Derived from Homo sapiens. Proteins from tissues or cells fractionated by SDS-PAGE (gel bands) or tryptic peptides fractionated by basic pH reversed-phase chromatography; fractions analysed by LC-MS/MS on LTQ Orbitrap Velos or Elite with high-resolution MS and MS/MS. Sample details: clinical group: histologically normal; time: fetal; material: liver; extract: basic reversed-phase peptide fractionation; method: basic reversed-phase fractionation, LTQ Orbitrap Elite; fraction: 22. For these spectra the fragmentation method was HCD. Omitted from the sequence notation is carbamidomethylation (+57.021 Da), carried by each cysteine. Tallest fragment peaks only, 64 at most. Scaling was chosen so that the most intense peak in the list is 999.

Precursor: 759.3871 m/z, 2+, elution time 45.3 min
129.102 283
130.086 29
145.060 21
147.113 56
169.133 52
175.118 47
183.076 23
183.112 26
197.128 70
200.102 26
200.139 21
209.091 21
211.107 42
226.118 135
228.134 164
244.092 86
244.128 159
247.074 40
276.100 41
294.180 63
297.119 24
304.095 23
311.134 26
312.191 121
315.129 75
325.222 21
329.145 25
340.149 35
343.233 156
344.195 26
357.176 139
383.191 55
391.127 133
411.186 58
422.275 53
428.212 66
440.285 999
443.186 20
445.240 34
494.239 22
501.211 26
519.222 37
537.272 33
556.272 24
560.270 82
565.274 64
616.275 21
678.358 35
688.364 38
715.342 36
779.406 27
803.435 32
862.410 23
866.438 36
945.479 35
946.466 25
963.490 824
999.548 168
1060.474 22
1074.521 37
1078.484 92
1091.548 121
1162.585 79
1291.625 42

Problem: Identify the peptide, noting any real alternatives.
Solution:
- SGMDKPVFTDPPVK (near certain)

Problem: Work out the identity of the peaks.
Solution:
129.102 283 y(1)-H2O
130.086 29 y(1)-NH3
145.060 21 b(2)
147.113 56 y(1)
169.133 52 ?
175.118 47 ?
183.076 23 ?
183.112 26 ?
197.128 70 ?
200.102 26 ?
200.139 21 ?
209.091 21 ?
211.107 42 ?
226.118 135 ?
228.134 164 ?
244.092 86 ?
244.128 159 ?
247.074 40 ?
276.100 41 b(3)
294.180 63 int. PPV
297.119 24 ?
304.095 23 int. GMD
311.134 26 ?
312.191 121 ?
315.129 75 ?
325.222 21 y(3)-H2O
329.145 25 ?
340.149 35 ?
343.233 156 y(3)
344.195 26 int. PVF
357.176 139 ?
383.191 55 ?
391.127 133 b(4)
411.186 58 int. TDPP
422.275 53 y(4)-H2O
428.212 66 ?
440.285 999 y(4)
443.186 20 ?
445.240 34 int. PVFT
494.239 22 ?
501.211 26 b(5)-H2O
519.222 37 b(5)
537.272 33 ?
556.272 24 ?
560.270 82 int. PVFTD
565.274 64 ?
616.275 21 b(6)
678.358 35 y(12)-H2O 2+
688.364 38 ?
715.342 36 b(7)
779.406 27 ?
803.435 32 ?
862.410 23 b(8)
866.438 36 ?
945.479 35 ?
946.466 25 ?
963.490 824 ?
999.548 168 y(9)
1060.474 22 b(10)-H2O
1074.521 37 ?
1078.484 92 b(10)
1091.548 121 ?
1162.585 79 ?
1291.625 42 ?

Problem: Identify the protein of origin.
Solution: Peptidyl-prolyl cis-trans isomerase NIMA-interacting 4 (PIN4, Q9Y237), residues 104 to 117.

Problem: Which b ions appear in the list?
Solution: b2, b3, b4, b5, b6, b7, b8 and b10.